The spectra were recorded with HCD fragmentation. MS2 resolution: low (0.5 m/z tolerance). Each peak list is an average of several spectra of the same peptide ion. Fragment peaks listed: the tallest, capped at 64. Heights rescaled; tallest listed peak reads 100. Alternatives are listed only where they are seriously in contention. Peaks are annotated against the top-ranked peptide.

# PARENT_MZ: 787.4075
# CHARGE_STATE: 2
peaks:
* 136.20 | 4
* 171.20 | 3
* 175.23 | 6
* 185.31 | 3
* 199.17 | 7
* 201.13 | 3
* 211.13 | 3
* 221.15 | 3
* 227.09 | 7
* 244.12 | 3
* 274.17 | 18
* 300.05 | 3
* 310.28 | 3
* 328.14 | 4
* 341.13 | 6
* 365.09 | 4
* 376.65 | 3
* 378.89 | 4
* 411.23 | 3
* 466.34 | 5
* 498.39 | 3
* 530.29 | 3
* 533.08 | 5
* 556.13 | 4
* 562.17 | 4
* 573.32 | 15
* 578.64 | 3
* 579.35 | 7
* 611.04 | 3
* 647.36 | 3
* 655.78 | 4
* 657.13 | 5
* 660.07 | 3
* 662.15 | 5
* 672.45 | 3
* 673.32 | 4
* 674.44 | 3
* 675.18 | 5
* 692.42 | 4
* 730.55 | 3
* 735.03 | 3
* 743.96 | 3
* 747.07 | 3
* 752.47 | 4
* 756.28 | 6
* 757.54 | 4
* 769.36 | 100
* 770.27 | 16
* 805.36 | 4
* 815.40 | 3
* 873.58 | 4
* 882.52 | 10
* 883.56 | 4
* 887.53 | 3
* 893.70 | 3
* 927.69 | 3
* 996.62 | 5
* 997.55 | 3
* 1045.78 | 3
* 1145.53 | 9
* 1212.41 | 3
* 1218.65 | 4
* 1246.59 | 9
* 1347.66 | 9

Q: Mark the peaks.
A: [(769.36, "y7+"), (274.17, "y2+"), (770.27, "y7+ 13C"), (573.32, "y5+"), (882.52, "y8+"), (1145.53, "y10+"), (1246.59, "y11+"), (1347.66, "y12+"), (199.17, "a2+"), (227.09, "b2+"), (175.23, "y1+"), (996.62, "y9+"), (883.56, "y8+ 13C"), (692.42, "b6+"), (328.14, "b3+"), (805.36, "b7+"), (752.47, "y7-NH3+"), (411.23, "b4-H2O+"), (672.45, "y6+"), (310.28, "b3-H2O+"), (997.55, "y9+ 13C")]

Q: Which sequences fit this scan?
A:
1. LLTTC[Methylthio]NIPVPSDVR	0.99

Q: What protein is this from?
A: Phosphoglycerate kinase (pgk, P0A799), residues 245 to 258.